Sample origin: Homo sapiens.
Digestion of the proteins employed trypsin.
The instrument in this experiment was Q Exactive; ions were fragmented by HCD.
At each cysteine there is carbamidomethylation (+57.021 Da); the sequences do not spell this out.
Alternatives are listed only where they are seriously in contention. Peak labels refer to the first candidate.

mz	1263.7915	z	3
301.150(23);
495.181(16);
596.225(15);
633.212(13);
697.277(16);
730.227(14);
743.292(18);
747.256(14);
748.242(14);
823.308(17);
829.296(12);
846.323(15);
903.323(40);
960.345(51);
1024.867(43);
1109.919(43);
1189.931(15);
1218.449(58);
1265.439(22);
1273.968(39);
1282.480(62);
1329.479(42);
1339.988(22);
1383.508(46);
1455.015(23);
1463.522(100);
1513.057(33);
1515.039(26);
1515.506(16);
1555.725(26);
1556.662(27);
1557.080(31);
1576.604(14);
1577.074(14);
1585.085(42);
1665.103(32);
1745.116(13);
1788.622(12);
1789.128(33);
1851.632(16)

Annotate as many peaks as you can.
1463.522 = y23^2 | 1282.480 = y20^2 | 1218.449 = y19^2 | 960.345 = y14^2 | 1383.508 = y22^2 | 1109.919 = y17^2 | 1024.867 = y15^2 | 1585.085 = y26^2 | 1329.479 = y10 | 903.323 = y13^2 | 1273.968 = y20-NH3^2 | 1513.057 = y24^2 | 1789.128 = y29^2 isotope | 1665.103 = y27^2 | 1455.015 = y23-NH3^2 | 301.150 = b3 | 1339.988 = y21^2 | 743.292 = y11^2 | 823.308 = y12^2 | 495.181 = y3 | 697.277 = y5 | 846.323 = b8-H2O | 596.225 = y4 | 1189.931 = y18^2 | 748.242 = b7-NH3 | 747.256 = b7-H2O | 633.212 = int. PSCCQ | 1745.116 = y28^2 | 1788.622 = y29^2

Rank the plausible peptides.
1) VNSCCGSVCSDQGCGLENCCRPSCCQTTCCR, 0.99

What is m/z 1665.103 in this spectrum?
m/z 1665.103 is y27^2: the last 27 residues (CGSVCSDQGCGLENCCRPSCCQTTCCR), charge 2+.

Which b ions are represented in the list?
b3.

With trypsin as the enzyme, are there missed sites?
Missed sites: 0.